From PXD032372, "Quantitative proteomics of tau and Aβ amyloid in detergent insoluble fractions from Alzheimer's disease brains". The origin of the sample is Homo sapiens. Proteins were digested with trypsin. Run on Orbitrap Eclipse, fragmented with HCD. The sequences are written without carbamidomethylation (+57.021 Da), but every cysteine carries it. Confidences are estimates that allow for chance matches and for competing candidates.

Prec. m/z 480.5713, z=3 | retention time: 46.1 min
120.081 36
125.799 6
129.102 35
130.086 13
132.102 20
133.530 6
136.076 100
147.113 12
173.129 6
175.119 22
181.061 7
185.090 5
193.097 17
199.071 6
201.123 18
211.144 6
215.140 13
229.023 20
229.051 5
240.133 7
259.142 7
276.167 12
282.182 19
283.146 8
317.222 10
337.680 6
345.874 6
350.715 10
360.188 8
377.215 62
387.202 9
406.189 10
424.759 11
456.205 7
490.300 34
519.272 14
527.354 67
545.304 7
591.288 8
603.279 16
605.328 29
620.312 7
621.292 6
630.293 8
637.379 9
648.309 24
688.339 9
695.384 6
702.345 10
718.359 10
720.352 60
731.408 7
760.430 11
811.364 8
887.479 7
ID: EKSEFVDDITTR (0.99)
Modified residues: none; Calculated mass: 1438.6940 Da; Intensity explained: 35%; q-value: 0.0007; From protein: Protein piccolo (PCLO, Q9Y6V0); Protein positions: 1495-1506; Taxon: Homo sapiens; Observed mass: 1438.692 Da; Residues whose order the peaks leave open: E1-F5
Peaks accounted for: immonium F at 120.08; y1 at 175.12; b2-H2O at 240.13; y2-NH3 at 259.14; y2 at 276.17; y3-NH3 at 360.19; y3 at 377.22; b4-H2O at 456.21; y4 at 490.30; b5-H2O at 603.28; y5 at 605.33; b5 at 621.29; b6-H2O at 702.35; b6 at 720.35